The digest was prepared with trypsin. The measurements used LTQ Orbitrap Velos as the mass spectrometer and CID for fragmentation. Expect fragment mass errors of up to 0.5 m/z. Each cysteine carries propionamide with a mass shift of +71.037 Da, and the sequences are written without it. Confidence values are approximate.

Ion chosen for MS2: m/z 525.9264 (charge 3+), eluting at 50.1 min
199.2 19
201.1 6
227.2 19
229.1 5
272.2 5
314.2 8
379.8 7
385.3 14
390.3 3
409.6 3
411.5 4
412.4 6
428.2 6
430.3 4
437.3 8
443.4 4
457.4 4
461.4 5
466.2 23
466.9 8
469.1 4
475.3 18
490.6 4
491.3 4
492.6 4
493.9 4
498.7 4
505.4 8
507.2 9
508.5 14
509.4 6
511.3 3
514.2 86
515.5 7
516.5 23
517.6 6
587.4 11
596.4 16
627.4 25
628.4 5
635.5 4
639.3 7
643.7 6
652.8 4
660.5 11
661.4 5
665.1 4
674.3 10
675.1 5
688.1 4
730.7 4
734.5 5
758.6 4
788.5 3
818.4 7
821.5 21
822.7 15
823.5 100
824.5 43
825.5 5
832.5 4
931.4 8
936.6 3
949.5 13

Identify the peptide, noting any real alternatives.
1. IDHM(ox)FGTMIEIPR	0.99

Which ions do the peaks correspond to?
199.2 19 n/a
201.1 6 a2
227.2 19 n/a
229.1 5 b2
272.2 5 y2
314.2 8 y5²⁺
379.8 7 y6²⁺
385.3 14 y3
390.3 3 n/a
409.6 3 n/a
411.5 4 n/a
412.4 6 n/a
428.2 6 n/a
430.3 4 y7²⁺
437.3 8 n/a
443.4 4 n/a
457.4 4 n/a
461.4 5 n/a
466.2 23 b8-H2O²⁺
466.9 8 n/a
469.1 4 n/a
475.3 18 b8²⁺
490.6 4 n/a
491.3 4 n/a
492.6 4 n/a
493.9 4 n/a
498.7 4 n/a
505.4 8 n/a
507.2 9 n/a
508.5 14 n/a
509.4 6 n/a
511.3 3 n/a
514.2 86 y4
515.5 7 n/a
516.5 23 n/a
517.6 6 n/a
587.4 11 b10-H2O²⁺
596.4 16 b10²⁺
627.4 25 y5
628.4 5 y5 iso1
635.5 4 n/a
639.3 7 n/a
643.7 6 n/a
652.8 4 b11²⁺
660.5 11 b5
661.4 5 b5 iso1
665.1 4 n/a
674.3 10 y11²⁺
675.1 5 n/a
688.1 4 n/a
730.7 4 n/a
734.5 5 n/a
758.6 4 y6
788.5 3 n/a
818.4 7 b7
821.5 21 n/a
822.7 15 n/a
823.5 100 n/a
824.5 43 n/a
825.5 5 n/a
832.5 4 n/a
931.4 8 b8-H2O
936.6 3 n/a
949.5 13 b8

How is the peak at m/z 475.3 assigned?
m/z 475.3 is labelled b8²⁺, which refers to the first 8 residues (IDHMFGTM), charge 2+.

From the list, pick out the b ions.
b2, b5, b7, b8, b10 and b11.

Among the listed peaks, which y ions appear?
y2, y3, y4, y5, y6, y7 and y11.

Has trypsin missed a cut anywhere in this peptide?
No missed cleavages.